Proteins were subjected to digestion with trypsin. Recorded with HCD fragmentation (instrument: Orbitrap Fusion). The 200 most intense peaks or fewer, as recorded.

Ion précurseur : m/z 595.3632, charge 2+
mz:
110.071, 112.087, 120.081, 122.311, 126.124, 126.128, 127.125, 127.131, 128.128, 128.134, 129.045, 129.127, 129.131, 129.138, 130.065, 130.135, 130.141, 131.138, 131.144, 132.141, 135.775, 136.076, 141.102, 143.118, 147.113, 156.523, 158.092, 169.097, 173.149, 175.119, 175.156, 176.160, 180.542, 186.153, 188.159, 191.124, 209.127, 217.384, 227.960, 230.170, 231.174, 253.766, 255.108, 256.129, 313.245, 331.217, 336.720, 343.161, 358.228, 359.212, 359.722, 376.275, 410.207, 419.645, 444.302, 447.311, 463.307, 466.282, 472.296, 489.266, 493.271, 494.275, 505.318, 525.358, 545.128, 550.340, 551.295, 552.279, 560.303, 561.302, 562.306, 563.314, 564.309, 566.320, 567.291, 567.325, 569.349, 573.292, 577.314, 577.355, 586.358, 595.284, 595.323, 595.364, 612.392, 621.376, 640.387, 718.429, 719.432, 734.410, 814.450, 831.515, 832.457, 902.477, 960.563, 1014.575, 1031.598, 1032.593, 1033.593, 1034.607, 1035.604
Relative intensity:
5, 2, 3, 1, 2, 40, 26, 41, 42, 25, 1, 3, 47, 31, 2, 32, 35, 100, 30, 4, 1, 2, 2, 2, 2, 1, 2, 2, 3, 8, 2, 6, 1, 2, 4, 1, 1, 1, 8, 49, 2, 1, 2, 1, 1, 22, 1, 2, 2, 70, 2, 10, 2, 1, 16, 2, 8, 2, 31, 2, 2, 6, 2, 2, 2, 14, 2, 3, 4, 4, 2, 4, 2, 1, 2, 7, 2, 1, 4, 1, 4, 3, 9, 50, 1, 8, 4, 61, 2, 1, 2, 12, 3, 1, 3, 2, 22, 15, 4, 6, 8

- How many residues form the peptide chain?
  The peptide has 7 residues.

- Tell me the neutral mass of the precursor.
  That works out to 1188.712 Da: (m/z − 1.00728) × 2.

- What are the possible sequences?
  [+229.1629]-EIPASSK[+229.1629]
Confidence: confident, 99%

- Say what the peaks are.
  y1 = 376.275, y2 = 463.307, y3 = 550.340, y4 = 621.376, y5 = 718.429, y5 2+ = 359.722, y6 = 831.515, b1 = 359.212, b2 = 472.296, b3 = 569.349, b4 = 640.387, b6 = 814.450, a1 = 331.217, a2 = 444.302, a4 = 612.392, parent-H2O 2+ = 586.358, parent 2+ = 595.364, int. PA-CO = 141.102, int. PA = 169.097, int. PAS = 256.129, int. PASS = 343.161, intact tag = 230.170, reporter = 126.124, reporter = 126.128, reporter = 127.125, reporter = 127.131, reporter = 128.128, reporter = 128.134, reporter = 129.127, reporter = 129.131, reporter = 129.138, reporter = 130.135, reporter = 130.141, reporter = 131.138, reporter = 131.144, reporter iso1 = 132.141, intact tag iso1 = 231.174, y5 iso1 = 719.432

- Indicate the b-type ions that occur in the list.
  b1, b2, b3, b4 and b6.

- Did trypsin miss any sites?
  Count: 0.

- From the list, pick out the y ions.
  y1, y2, y3, y4, y5 and y6.

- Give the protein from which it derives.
  ATP-binding cassette sub-family F member 2 (Dmel\CG9281, Q9VXR5), residues 138 to 144.